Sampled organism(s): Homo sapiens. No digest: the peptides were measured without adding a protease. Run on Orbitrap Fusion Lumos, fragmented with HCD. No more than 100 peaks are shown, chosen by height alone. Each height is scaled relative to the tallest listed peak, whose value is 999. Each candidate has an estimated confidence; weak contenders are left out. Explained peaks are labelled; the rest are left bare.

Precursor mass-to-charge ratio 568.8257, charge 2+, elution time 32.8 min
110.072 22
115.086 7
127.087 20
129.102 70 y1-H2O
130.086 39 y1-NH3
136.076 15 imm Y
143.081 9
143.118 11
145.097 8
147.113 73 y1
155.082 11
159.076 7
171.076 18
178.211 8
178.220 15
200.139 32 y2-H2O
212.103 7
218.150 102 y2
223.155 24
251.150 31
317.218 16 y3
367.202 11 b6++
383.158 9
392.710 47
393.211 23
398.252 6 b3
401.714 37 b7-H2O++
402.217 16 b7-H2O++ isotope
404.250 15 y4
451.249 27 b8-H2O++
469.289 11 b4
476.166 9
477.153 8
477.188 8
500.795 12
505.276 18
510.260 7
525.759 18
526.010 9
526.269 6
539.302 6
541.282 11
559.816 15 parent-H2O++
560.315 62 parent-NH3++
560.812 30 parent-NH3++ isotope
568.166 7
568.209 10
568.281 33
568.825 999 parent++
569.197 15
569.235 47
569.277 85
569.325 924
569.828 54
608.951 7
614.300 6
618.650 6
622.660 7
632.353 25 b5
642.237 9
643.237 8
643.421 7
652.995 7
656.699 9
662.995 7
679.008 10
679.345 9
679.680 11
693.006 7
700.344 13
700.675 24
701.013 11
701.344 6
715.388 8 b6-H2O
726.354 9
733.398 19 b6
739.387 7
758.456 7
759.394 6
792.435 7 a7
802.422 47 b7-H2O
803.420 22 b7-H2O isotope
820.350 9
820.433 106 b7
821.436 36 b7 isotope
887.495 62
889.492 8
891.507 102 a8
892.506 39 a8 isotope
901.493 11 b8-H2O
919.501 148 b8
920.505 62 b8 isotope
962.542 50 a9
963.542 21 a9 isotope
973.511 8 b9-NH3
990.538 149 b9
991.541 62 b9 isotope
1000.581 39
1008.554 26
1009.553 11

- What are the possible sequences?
  RLQAYTSVAK, probability 99%

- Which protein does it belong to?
  Nck-associated protein 1-like (NCKAP1L, P55160), residues 491 to 500.

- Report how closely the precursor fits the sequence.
  Compared with the calculated m/z (568.8248), the error amounts to +1.7 ppm.